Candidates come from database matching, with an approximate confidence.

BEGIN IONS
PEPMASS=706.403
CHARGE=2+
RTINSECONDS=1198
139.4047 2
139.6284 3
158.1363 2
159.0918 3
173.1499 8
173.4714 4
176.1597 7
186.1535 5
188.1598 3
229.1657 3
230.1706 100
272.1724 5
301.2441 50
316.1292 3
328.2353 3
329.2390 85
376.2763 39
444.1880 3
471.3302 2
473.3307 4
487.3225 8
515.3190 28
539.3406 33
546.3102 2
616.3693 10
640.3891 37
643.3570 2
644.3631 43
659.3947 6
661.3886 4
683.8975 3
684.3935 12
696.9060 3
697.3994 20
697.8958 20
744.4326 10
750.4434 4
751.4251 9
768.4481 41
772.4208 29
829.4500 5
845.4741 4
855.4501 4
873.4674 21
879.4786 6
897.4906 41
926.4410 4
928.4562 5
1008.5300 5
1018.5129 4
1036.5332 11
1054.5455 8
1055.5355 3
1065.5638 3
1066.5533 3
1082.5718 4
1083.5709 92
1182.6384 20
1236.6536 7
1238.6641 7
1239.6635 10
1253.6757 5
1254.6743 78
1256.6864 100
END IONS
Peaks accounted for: 376.2763 -> y1; 539.3406 -> y2; 640.3891 -> y3; 768.4481 -> y4; 897.4906 -> y5; 1083.5709 -> y6; 329.2390 -> b1; 515.3190 -> b2; 644.3631 -> b3; 772.4208 -> b4; 873.4674 -> b5; 1036.5332 -> b6; 750.4434 -> y4-18; 751.4251 -> y4-17; 879.4786 -> y5-18; 1065.5638 -> y6-18; 1066.5533 -> y6-17; 1018.5129 -> b6-18; 301.2441 -> a1; 487.3225 -> a2; 616.3693 -> a3; 845.4741 -> a5; 697.3994 -> prec-18(2+); 697.8958 -> prec-17(2+); 316.1292 -> internal WE; 444.1880 -> internal WEQ; 159.0918 -> immonium W; 230.1706 -> cleaved tag
Suggested sequence: (tmt)-VWEQTYK(tmt)
Chance of being right: 99%
PTMs: a TMT 6/10/11-plex tag on the N-terminus and a TMT 6/10/11-plex tag on K7; Calculated monoisotopic mass: 1410.7913 Da; Cleavages seen: 6 of 6; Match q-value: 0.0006; Protein match: Uncharacterized protein (CHLRE_13g577352v5, A0A2K3D081); Protein positions: 659-665; Species: Chlamydomonas reinhardtii; Neutral mass: 1410.791 Da

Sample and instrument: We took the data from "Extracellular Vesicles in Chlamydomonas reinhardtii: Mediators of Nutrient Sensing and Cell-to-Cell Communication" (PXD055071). Organism: Chlamydomonas reinhardtii. Sample conditions: material: extracellular vesicles from culture medium. Digestion of the proteins employed trypsin. Spectra from Orbitrap Fusion, fragmentation method HCD.